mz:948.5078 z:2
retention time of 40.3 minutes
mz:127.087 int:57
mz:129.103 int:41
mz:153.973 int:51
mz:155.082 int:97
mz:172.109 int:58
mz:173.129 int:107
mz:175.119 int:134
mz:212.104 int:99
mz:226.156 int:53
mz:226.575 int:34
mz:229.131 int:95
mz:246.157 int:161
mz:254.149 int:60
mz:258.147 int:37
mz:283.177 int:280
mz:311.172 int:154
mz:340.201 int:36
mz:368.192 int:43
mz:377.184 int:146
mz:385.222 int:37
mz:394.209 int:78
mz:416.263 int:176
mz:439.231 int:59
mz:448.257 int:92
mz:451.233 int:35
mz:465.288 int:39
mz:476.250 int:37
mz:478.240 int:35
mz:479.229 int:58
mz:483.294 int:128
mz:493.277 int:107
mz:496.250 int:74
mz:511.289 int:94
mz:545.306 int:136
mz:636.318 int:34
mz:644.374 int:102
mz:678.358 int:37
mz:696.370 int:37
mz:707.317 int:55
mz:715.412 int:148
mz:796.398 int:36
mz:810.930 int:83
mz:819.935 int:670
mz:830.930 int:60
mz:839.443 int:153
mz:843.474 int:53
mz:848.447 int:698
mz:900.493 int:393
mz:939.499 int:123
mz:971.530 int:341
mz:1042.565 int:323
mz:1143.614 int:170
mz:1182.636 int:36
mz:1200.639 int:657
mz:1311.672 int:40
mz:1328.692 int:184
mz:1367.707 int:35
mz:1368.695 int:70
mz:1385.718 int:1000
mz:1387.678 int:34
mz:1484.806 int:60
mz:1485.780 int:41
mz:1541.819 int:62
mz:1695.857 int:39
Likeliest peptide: SIGPGVGQGTAAGQAVEGIAR
Chance of being right: 0.99
Also possible: none found
Chemical formula: C79H134N26O28
Calculated mass: 1894.9861 Da
Intensity explained: 84%
Backbone bonds with an ion: 17 of 20
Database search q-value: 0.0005
Specificity: one end was not made by the enzyme
Order not shown by the fragments: S1-I2, G5-V6, G18-I19
Marked peaks:
mz,ion
1385.718,y15
848.447,y19^2
819.935,y18^2
1200.639,y13
900.493,y9
971.530,y10
1042.565,y11
1328.692,y14
416.263,y4
1143.614,y12
246.157,y2
311.172,int GPGV
839.443,y19-18^2
715.412,y7
545.306,y5
175.119,y1
483.294,a6
939.499,parent-18^2
493.277,b6-18
173.129,a2
644.374,y6
212.104,int GPG
155.082,int GP
229.131,y2-17
511.289,b6
810.930,y18-18^2
394.209,b5-18
496.250,int PGVGQG
1368.695,y15-17
1541.819,y17
254.149,int PGV
439.231,int PGVGQ
127.087,int GP-28
843.474,y8
1311.672,y14-17
696.370,b8
258.147,b3
678.358,b8-18
1182.636,y13-18
1367.707,y15-18

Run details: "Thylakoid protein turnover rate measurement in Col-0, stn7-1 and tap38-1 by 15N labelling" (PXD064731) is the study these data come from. Derived from Arabidopsis thaliana. The peptides result from digestion with trypsin. Setup: Orbitrap Exploris 240, HCD.